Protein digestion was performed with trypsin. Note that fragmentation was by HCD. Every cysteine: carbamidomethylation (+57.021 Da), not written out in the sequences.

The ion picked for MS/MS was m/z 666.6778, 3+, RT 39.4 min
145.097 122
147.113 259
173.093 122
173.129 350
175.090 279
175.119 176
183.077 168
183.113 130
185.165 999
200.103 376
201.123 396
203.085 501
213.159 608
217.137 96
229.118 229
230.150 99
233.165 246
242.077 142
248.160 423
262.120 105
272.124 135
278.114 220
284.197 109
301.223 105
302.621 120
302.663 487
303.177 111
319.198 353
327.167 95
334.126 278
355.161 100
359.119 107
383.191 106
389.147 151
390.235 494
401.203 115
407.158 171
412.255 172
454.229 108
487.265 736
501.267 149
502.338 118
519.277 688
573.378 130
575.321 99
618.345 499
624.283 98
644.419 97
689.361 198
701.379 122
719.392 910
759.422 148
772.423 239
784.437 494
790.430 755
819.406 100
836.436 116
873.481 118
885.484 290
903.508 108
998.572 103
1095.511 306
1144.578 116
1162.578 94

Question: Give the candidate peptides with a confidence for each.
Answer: LVAQYNFGSDLATVEAATK, near certain, 99%

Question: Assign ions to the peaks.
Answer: y1 147.113 | y2 248.160 | y3 319.198 | y4 390.235 | y5 519.277 | y6 618.345 | y7 719.392 | y8 790.430 | y9 903.508 | b2 213.159 | b3 284.197 | b4 412.255 | b5 575.321 | b6 689.361 | b7 836.436 | b10 1095.511 | y2-H2O 230.150 | y5-H2O 501.267 | y7-H2O 701.379 | y8-H2O 772.423 | y12-H2O 1144.578 | b7-NH3 819.406 | a2 185.165 | internal AT-CO 145.097 | internal AT 173.093 | internal TV-CO 173.129 | internal TV-H2O 183.113 | internal AQ 200.103 | internal TV 201.123 | internal DL 229.118 | internal NF 262.120 | internal EAA 272.124 | internal YN 278.114 | internal DLAT 401.203 | internal FGSD 407.158

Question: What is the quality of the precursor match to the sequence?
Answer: The computed m/z is 666.6775; the error is therefore +0.5 ppm.

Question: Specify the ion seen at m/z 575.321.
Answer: The peak at m/z 575.321 comes from b5, that is, the first 5 residues (LVAQY), charge 1+.